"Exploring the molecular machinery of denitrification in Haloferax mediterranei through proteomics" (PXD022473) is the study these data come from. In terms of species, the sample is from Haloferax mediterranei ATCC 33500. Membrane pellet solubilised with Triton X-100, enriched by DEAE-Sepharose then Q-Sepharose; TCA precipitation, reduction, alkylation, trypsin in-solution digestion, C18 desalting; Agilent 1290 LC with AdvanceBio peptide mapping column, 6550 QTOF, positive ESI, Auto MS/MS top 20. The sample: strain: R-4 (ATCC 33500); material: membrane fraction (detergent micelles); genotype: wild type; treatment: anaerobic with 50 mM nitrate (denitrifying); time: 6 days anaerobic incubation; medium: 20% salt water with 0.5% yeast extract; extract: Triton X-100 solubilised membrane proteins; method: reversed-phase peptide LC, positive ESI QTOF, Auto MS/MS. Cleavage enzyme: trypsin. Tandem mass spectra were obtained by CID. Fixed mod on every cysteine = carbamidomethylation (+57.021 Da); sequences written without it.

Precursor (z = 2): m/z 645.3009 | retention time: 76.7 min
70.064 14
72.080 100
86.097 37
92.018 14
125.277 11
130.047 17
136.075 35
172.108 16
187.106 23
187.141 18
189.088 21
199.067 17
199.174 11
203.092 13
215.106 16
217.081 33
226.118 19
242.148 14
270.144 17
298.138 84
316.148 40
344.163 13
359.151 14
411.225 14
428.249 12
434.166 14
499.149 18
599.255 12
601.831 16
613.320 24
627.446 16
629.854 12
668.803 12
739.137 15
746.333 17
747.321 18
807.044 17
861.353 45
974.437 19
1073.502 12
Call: DTVLDFMQSHP (99%)
Modified residues: none | Chemical formula: C56H84N14O19S | Calculated monoisotopic mass: 1288.5758 Da | Precursor mass error: +8.9 ppm | Share of listed intensity explained: 53% | Bonds covered: 5 of 10 | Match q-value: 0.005 | Species: Haloferax mediterranei | Neutral mass: 1288.587 Da | Specificity: one end was not made by the enzyme
Assigned peaks: 70.064 imm(P); 72.080 imm(V); 86.097 imm(L/I); 189.088 a2+; 199.067 b2-H2O+; 217.081 b2+; 298.138 b3-H2O+; 316.148 b3+; 411.225 b4-H2O+; 599.255 y5+; 746.333 y6+; 861.353 y7+; 974.437 y8+; 1073.502 y9+